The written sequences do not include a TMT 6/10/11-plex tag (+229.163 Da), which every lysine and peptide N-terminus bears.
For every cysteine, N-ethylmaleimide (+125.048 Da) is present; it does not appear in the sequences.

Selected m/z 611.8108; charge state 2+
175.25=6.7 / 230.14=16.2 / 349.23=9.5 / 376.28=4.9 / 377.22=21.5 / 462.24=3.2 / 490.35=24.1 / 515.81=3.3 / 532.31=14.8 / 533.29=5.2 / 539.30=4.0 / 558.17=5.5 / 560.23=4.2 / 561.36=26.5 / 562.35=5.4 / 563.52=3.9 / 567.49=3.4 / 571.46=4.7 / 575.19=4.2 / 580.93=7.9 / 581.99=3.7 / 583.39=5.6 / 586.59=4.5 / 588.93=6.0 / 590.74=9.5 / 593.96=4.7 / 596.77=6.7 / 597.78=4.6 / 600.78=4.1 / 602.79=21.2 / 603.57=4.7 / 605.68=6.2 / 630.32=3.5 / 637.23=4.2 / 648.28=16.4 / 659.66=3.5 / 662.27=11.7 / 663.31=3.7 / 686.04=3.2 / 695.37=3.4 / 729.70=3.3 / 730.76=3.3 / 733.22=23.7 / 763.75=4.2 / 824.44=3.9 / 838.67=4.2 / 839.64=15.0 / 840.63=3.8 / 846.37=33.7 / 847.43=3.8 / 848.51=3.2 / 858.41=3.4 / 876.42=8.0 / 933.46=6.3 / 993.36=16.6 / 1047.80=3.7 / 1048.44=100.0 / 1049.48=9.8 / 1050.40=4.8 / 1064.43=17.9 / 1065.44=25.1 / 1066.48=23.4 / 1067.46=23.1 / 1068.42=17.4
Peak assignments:
1048.44  b7+
846.37  y7+
561.36  b3+
490.35  b2+
733.22  y6+
377.22  b1+
602.79  prec-H2O++
648.28  b4+
662.27  y5+
1049.48  b7+ 13C
349.23  a1+
876.42  b5+
175.25  y1+
933.46  b6+
558.17  y4-NH3+
562.35  b3+ 13C
575.19  y4+
847.43  y7+ 13C
663.31  y5+ 13C
630.32  b4-H2O+
858.41  b5-H2O+
462.24  a2+
Assignment: FLASCGDR
Confidence: 0.99
Alternative assignments: n/a
Mods: only the fixed ones
Molecular formula: C50[13C]4H84N13[15N]O16S
Error: +4.5 ppm
Share of listed intensity explained: 52%
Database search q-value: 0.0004
From protein: Transducin beta-like protein 2 (Tbl2, Q9R099)
Position in protein: 382-389
Taxon: Mus musculus
Measured neutral mass: 1221.607 Da
Stretches of unproven order: none

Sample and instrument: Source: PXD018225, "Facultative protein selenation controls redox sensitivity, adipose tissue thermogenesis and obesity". The analysed material came from Mus musculus. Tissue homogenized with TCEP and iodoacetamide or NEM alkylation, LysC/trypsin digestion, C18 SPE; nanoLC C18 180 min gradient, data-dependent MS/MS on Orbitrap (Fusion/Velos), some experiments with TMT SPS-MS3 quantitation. The digestion used trypsin. Fragmentation: CID; instrument: LTQ Orbitrap Velos. MS2 resolution: low (0.5 m/z tolerance).